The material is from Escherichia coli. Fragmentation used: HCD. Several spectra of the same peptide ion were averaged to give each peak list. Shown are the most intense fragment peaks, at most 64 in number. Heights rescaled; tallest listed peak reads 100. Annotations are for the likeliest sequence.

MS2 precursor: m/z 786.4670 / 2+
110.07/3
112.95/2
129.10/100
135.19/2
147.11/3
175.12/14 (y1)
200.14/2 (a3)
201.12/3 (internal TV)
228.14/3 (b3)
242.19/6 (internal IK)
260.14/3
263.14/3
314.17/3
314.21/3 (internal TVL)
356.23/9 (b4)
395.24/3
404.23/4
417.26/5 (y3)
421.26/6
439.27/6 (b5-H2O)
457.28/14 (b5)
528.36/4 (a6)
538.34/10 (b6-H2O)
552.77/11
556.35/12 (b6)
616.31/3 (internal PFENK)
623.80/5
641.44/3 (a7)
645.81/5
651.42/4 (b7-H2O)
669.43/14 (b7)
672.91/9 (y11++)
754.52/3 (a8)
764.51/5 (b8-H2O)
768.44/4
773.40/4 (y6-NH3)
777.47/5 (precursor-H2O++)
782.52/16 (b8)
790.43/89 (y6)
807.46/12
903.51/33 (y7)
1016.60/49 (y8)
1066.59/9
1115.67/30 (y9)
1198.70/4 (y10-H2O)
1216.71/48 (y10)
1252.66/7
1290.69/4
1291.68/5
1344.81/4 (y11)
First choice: GGIKTVLIPFENKR
Assignment confidence: firm, 99%
Alternative assignments: -
Modifications: none | Share of listed intensity explained: 68% | Protein match: Lon protease (lon, P0A9M0) | Location: 729-742 | Taxon: Escherichia coli | Stretches of unproven order: G1-I3, P9-E11, N12-K13